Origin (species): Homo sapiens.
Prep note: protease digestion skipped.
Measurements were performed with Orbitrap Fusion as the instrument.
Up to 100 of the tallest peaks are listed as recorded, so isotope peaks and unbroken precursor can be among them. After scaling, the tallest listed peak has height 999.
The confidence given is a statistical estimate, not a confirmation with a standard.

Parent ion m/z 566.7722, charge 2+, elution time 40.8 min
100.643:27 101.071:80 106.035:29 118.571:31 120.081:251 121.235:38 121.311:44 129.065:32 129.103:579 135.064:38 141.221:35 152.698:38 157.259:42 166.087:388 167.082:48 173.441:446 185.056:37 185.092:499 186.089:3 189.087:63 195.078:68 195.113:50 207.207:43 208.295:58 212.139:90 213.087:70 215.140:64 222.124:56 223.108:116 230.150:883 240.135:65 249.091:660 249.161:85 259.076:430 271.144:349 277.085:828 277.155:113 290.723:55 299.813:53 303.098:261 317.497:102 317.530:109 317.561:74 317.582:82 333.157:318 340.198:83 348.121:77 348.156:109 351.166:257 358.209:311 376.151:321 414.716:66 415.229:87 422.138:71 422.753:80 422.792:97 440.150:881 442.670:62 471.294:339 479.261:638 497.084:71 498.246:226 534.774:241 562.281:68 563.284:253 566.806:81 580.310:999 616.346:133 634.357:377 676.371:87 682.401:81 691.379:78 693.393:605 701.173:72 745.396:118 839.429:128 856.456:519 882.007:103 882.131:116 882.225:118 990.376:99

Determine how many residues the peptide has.
9 amino acid residues.

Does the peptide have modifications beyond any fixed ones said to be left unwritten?
Yes. Modification(s): oxidation on M1.

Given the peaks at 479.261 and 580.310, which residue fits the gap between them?
The residue matching the gap of 101.049 is threonine (T), residue mass 101.048.

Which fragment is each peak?
166.087 y1 +F, 223.108 y2 +G, 351.166 y3 +Q, 479.261 y4 +K, 240.135 y4 2+, 580.310 y5 +T, 693.393 y6 +I, 856.456 y7 +Y, 277.085 b2 +M[+15.9949]E, 440.150 b3 +Y, 333.157 y3-H2O, 563.284 y5-NH3, 676.371 y6-NH3, 839.429 y7-NH3, 213.087 b2-CH4SO, 259.076 b2-H2O, 376.151 b3-CH4SO, 422.138 b3-H2O, 249.091 a2, 534.774 p-CH4SO 2+, 186.089 int(QG), 212.139 int(TK-H2O), 215.140 int(IT), 230.150 int(TK), 249.161 int(YI-CO), 277.155 int(YI), 340.198 int(TKQ-H2O), 358.209 int(TKQ), 415.229 int(TKQG), 471.294 int(ITKQ), 101.071 immonium Q, 120.081 immonium F

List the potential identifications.
M[+15.9949]EYITKQGF
How sure: 0.99

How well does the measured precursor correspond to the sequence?
Theoretical m/z = 566.7708, thus error = +2.5 ppm.

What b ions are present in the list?
b2 and b3.

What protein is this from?
BTB/POZ domain-containing protein KCTD6 (KCTD6, Q8NC69), residues 195 to 203.